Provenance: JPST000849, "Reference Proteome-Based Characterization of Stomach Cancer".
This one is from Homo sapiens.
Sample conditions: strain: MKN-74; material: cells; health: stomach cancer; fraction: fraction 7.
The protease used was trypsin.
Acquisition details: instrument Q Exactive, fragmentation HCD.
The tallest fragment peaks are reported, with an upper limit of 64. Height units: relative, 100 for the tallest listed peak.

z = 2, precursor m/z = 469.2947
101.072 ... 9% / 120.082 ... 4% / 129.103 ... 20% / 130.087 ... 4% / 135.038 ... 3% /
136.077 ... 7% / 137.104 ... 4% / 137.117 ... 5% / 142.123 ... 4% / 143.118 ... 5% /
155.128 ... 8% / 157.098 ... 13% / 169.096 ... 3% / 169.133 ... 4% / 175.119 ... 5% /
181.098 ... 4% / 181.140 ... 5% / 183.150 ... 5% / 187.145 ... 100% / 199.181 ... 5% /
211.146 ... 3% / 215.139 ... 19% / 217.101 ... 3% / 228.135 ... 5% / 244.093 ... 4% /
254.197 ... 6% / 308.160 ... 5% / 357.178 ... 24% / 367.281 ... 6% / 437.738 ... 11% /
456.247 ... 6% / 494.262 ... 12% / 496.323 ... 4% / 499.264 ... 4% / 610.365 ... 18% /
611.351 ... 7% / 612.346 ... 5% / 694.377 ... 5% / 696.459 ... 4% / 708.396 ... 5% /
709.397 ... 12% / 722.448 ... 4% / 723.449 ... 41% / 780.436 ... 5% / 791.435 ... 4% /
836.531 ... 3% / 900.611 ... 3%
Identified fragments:
155.128: y1
254.197: y2
367.281: y3
496.323: y4
610.365: y5
723.449: y6
836.531: y7
215.139: b2
137.117: y1-H2O
187.145: a2
228.135: internal IN
244.093: internal NE
357.178: internal INE
456.247: internal NELV
Assignment: TLINELVK(+8), 0.99
Theoretical neutral mass: 936.5735 Da
Share of listed intensity explained: 56%
Backbone bonds with an ion: 7 of 7
Protein match: Cytoplasmic dynein 1 heavy chain 1 (DYNC1H1, Q14204)
Residues whose order the peaks leave open: none